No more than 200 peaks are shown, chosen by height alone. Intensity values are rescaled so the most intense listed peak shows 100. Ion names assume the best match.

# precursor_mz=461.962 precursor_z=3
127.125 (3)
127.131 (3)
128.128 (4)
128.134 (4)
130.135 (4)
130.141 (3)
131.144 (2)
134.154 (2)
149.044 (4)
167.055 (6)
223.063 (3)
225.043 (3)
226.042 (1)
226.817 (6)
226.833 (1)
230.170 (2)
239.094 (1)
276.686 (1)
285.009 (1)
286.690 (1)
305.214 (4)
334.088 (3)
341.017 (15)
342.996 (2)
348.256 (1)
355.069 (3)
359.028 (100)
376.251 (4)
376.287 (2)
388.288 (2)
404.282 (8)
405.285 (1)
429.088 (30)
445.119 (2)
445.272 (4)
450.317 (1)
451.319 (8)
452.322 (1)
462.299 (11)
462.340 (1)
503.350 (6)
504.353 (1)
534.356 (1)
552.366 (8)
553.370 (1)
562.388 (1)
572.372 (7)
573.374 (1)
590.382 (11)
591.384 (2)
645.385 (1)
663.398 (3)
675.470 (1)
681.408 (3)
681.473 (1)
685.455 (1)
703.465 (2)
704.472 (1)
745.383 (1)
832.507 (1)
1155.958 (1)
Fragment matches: 451.319: y1 +K[+304.2071]; 552.366: y2 +T; 276.686: y2^2; 681.408: y3 +E; 404.282: b1 +[+304.2071]-V; 503.350: b2 +V; 590.382: b3 +S; 703.465: b4 +I; 832.507: b5 +E; 534.356: y2-18; 663.398: y3-18; 572.372: b3-18; 685.455: b4-18; 376.287: a1; 562.388: a3; 675.470: a4; 305.214: intact tag; 127.125: reporter; 127.131: reporter; 128.128: reporter; 128.134: reporter; 130.135: reporter; 130.141: reporter; 131.144: reporter; 134.154: reporter; 405.285: b1 M+1; 452.322: y1 M+1; 504.353: b2 M+1; 553.370: y2 M+1; 573.374: b3-18 M+1; 591.384: b3 M+1; 704.472: b4 M+1
Candidates, best first:
1. [+304.2071]-VVSIETK[+304.2071] (confidence 0.99)
PTMs: a TMTpro tag on the N-terminus and a TMTpro tag on K7; Chemical formula: C50[13C]14H112N10[15N]4O18; Backbone bonds with an ion: 6 of 6; From protein: Putative CarD-like transcriptional regulator (Bd2320, Q6MKR5); Protein's organism: Bdellovibrio bacteriovorus; Observed mass: 1382.864 Da; Stretches of unproven order: none

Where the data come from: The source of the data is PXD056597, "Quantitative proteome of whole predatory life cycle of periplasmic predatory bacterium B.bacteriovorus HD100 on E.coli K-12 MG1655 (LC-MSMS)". The sample originates from Bdellovibrio bacteriovorus HD100. Sample conditions: strain: HD100 and K-12 MG1655; material: cell pellet; genotype: wild type; medium: Ca/HEPES buffer. Protein digestion was performed with trypsin. Acquisition instrument: Orbitrap Fusion Lumos.